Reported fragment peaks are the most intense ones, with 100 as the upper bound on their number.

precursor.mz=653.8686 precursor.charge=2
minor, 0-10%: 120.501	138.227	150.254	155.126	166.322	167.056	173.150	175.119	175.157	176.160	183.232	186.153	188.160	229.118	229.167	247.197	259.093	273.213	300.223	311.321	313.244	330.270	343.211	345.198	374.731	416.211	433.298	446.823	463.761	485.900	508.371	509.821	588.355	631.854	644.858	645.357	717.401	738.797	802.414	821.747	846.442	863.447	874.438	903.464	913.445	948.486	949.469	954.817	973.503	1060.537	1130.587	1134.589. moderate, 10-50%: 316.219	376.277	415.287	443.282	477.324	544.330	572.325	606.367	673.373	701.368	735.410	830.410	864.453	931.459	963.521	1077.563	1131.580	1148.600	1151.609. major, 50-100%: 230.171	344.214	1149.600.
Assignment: [TMT6plex]-NVEEETK[TMT6plex] (99%)
Mods: a TMT 6/10/11-plex tag on the N-terminus and a TMT 6/10/11-plex tag on K7
Theoretical neutral mass: 1305.7182 Da
Share of listed intensity explained: 67%
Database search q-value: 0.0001
Observed mass: 1305.723 Da
Stretches of unproven order: none
Peak labels:
376.277: y1 +K[TMT6plex]
477.324: y2 +T
606.367: y3 +E
735.410: y4 +E
864.453: y5 +E
963.521: y6 +V
344.214: b1 +[TMT6plex]-N
443.282: b2 +V
572.325: b3 +E
701.368: b4 +E
830.410: b5 +E
931.459: b6 +T
588.355: y3-H2O
717.401: y4-H2O
846.442: y5-H2O
913.445: b6-H2O
316.219: a1
415.287: a2
544.330: a3
673.373: a4
802.414: a5
903.464: a6
644.858: prec-H2O^2
645.357: prec-NH3^2
229.118: internal VE
259.093: internal EE
230.171: intact tag

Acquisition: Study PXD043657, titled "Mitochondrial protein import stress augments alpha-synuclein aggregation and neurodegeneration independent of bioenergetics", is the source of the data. The sample originates from Mus musculus. Conditions of this sample: material: spinal cord, Triton X-100 insoluble fraction; extract: 0.5% Triton X-100 insoluble fraction. The proteins underwent trypsin digestion. The experiment used Orbitrap Fusion Lumos as its mass spectrometer.